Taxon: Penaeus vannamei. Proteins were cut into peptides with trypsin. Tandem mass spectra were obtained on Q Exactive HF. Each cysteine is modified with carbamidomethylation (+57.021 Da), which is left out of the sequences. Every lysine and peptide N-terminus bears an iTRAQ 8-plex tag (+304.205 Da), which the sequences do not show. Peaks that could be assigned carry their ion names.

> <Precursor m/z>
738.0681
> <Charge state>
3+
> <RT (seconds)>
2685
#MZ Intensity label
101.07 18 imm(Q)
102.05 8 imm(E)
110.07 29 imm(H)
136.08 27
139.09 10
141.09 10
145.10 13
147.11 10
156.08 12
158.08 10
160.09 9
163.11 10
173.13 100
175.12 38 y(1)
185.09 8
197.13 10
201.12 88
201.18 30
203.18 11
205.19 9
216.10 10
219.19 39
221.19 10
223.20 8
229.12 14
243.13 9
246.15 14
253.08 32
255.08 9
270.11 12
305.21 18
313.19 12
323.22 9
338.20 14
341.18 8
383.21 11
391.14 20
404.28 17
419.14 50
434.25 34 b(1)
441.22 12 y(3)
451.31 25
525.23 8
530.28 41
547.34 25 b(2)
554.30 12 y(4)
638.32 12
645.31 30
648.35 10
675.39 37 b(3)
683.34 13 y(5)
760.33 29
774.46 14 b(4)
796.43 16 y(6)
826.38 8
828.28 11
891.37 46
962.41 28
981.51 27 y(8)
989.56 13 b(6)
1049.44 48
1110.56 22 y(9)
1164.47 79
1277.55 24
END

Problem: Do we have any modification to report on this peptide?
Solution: No, nothing to report.

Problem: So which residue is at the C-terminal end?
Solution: R = arginine.

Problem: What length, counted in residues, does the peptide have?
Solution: 16 residues.

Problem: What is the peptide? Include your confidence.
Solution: {"EIQVSQLEGQLEIHER": 0.99}